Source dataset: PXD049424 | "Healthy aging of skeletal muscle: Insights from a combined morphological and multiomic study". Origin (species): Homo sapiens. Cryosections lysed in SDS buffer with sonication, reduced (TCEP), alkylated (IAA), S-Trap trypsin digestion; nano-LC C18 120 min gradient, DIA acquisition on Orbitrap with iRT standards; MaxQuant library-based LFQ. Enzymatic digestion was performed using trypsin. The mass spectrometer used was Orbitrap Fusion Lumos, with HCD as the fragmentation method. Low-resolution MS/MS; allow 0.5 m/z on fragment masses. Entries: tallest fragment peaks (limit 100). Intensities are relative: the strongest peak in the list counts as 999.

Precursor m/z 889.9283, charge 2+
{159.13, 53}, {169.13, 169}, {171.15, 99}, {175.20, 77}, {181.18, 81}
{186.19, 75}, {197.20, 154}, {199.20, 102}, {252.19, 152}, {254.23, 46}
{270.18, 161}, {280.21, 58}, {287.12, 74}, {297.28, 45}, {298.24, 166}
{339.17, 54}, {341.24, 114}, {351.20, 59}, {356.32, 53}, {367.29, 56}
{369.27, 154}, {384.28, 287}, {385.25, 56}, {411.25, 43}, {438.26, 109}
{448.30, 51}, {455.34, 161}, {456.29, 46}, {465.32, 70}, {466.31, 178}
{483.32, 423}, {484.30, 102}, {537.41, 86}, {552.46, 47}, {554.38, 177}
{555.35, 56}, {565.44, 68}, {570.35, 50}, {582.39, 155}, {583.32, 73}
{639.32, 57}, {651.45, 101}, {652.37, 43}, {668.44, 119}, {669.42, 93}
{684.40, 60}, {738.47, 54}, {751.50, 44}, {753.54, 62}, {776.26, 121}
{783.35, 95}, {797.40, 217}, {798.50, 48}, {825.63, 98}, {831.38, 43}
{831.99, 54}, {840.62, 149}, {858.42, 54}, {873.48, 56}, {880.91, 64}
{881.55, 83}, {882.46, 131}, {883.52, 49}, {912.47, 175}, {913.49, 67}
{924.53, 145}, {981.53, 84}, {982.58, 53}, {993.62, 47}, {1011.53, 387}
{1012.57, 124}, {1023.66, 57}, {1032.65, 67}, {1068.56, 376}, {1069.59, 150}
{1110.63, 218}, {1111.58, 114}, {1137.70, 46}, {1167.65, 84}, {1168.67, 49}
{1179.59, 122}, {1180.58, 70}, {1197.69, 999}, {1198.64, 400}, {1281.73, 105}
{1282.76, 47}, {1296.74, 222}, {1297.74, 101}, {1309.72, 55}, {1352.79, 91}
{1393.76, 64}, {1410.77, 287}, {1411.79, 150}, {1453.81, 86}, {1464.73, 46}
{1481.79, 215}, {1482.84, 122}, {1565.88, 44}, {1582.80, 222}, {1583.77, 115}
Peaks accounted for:
  175.20 y1
  583.32 y2
  684.40 y3
  797.40 y4
  912.47 y5
  1011.53 y6
  1110.63 y7
  1197.69 y8
  1296.74 y9
  1410.77 y10
  1481.79 y11
  1582.80 y12
  840.62 y13^2+
  197.20 b2
  298.24 b3
  369.27 b4
  483.32 b5
  582.39 b6
  982.58 b10
  1179.59 y8-H2O
  1393.76 y10-NH3
  1464.73 y11-NH3
  1565.88 y12-NH3
  280.21 b3-H2O
  351.20 b4-H2O
  465.32 b5-H2O
  466.31 b5-NH3
  565.44 b6-NH3
  651.45 b7-H2O
  751.50 b8-NH3
  169.13 a2
  270.18 a3
  341.24 a4
  455.34 a5
  554.38 a6
  484.30 b5 13C
  798.50 y4 13C
  913.49 y5 13C
  1012.57 y6 13C
  1111.58 y7 13C
  1198.64 y8 13C
  1297.74 y9 13C
  1411.79 y10 13C
  1482.84 y11 13C
  1583.77 y12 13C
Match: VPTANVSVVDLTC(gsh)R
How sure: highly likely
Modifications: glutathionylation on C13; Precursor error: +4.6 ppm; Share of listed intensity explained: 62%; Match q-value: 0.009; Precursor neutral mass: 1777.842 Da; Residues whose order the peaks leave open: none